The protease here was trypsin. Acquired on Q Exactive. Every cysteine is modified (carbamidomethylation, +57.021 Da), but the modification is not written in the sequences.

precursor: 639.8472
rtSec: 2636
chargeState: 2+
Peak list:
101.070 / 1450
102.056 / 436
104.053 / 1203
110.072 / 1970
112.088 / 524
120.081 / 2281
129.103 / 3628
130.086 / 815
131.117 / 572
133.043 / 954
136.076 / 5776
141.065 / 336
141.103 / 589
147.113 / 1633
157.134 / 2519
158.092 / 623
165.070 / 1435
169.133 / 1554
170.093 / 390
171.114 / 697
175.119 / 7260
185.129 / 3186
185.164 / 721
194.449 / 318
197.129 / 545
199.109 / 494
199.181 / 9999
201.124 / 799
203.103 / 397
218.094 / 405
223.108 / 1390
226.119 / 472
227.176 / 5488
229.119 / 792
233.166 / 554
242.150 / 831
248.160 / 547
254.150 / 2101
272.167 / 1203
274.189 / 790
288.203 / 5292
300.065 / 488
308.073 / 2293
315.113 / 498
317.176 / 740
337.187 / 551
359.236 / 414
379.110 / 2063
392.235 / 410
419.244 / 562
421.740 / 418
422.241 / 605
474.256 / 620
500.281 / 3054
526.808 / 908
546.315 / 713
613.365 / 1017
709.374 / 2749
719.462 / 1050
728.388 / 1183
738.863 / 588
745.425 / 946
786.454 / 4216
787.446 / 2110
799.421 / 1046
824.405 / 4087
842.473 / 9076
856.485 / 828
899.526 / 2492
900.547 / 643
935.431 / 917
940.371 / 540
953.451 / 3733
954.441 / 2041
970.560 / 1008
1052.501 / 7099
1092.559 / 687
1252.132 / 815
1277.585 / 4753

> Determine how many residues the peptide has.
Number of residues: 10.

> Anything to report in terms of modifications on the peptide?
Negative.

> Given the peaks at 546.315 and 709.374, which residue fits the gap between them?
The gap equals 163.059 and corresponds to tyrosine (Y), which has a residue mass of 163.063.

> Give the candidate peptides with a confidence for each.
LLVEDYWGKR, firm, 99%

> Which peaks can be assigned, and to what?
175.119 y_1; 546.315 y_4; 709.374 y_5; 824.405 y_6; 953.451 y_7; 227.176 b_2; 158.092 y_1-NH3; 935.431 y_7-H2O; 199.181 a_2; 102.056 E immonium; 112.088 R-NH3 immonium; 136.076 Y immonium

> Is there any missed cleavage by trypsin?
The sequence shows 1: after K9.

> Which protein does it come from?
Flagellar filament outer layer protein FlaA (TPE_2526, S6A1Z4, Treponema pedis), residues 152 to 161.